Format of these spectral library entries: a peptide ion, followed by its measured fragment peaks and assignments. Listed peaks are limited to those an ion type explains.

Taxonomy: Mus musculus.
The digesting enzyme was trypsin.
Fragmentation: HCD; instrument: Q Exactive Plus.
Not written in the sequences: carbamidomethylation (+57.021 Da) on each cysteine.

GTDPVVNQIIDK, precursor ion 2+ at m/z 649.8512
[101.071, 371] immonium Q
[129.102, 750] y1-H2O
[130.086, 360] y1-NH3
[131.081, 166] a2
[141.065, 515] b2-H2O
[147.112, 614] y1
[159.076, 182] b2
[256.092, 368] b3-H2O
[262.140, 307] y2
[375.226, 247] y3
[513.303, 491] y9 2+
[730.408, 599] y6
[829.477, 999] y7
[928.551, 278] y8
[1025.603, 472] y9
Estimated confidence: 0.99

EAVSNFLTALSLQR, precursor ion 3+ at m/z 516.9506
[120.081, 999] immonium F
[173.092, 139] a2
[173.128, 94] internal LS-CO
[175.119, 251] y1
[183.077, 40] b2-H2O
[187.108, 32] internal VS
[187.144, 86] internal LT-CO
[197.129, 70] internal LT-H2O
[201.086, 104] b2
[201.123, 113] internal LS
[202.082, 140] internal SN
[215.139, 33] internal LT
[242.150, 85] internal LQ
[282.143, 114] b3-H2O
[286.149, 92] y2-NH3
[303.177, 103] y2
[349.151, 118] internal SNF
[416.262, 145] y3
[503.293, 673] y4
[616.378, 486] y5
[630.286, 221] b6-H2O
[648.298, 106] b6
[687.413, 343] y6
[770.450, 40] y7-H2O
[788.461, 676] y7
[883.534, 79] y8-H2O
[901.548, 34] y8
Estimated confidence: 0.99